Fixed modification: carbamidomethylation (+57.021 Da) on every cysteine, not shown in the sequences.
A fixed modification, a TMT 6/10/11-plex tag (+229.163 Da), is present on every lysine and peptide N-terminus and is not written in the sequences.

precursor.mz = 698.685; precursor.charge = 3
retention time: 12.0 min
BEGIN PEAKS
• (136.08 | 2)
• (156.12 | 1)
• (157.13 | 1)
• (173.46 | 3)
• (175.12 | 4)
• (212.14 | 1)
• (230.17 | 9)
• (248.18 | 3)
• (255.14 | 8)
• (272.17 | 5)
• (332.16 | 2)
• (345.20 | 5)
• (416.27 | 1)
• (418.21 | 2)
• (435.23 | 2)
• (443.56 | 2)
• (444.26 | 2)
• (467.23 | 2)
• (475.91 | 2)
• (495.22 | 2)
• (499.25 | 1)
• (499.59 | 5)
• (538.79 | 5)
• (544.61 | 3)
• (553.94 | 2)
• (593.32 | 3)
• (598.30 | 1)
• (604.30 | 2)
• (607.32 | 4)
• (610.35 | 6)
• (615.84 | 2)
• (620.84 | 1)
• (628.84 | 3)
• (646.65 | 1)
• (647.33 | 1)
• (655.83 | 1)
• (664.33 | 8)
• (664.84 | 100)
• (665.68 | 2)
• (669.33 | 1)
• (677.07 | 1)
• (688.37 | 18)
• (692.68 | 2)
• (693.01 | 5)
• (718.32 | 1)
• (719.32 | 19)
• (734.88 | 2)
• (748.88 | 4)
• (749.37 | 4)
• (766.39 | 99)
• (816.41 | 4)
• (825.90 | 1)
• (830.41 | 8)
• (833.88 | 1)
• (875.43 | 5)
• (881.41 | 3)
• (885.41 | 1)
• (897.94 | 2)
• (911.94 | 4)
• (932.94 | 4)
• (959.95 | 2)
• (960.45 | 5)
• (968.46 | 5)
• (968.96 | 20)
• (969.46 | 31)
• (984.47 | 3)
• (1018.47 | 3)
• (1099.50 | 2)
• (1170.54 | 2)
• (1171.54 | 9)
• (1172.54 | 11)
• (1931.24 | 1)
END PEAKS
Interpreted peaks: y1 (175.12) | y2 (272.17) | y3 (435.23) | y4 (598.30) | y5 (669.33) | y6 (766.39) | y7 (881.41) | y8 (1018.47) | y9++ (688.37) | y11++ (825.90) | y12++ (875.43) | b1 (345.20) | b2 (444.26) | b3 (604.30) | b4 (719.32) | b5++ (538.79) | b6++ (607.32) | b7++ (664.84) | b9++ (748.88) | b10++ (830.41) | b11++ (911.94) | y2-NH3 (255.14) | y3-NH3 (418.21) | b7-H2O++ (655.83) | a2 (416.27) | p-H2O+++ (692.68) | p-NH3+++ (693.01) | int(PAY) (332.16) | int(PAYY) (495.22) | int(DKH) (610.35) | imm(Y) (136.08) | cleaved tag (230.17)
Suggested sequence: DVCDKHDPAYYPR (prob. 99%)
Modifications: only the fixed ones
Elemental formula: C87[13C]8H142N22[15N]2O27S
Share of listed intensity explained: 68%
Bond coverage: 12 of 12
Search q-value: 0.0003
Observed mass: 2093.033 Da

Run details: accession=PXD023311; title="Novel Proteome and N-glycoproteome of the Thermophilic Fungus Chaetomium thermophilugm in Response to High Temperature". Sampled organism(s): Thermochaetoides thermophila. Sample details: strain: CGMCC 3.17990; material: mycelium; medium: CCM medium; time: 3 days growth; temperature: 30, 50 and 55 °C mixed in one TMT set; fraction: 12. Proteins were digested with trypsin. Setup: Q Exactive Plus, HCD.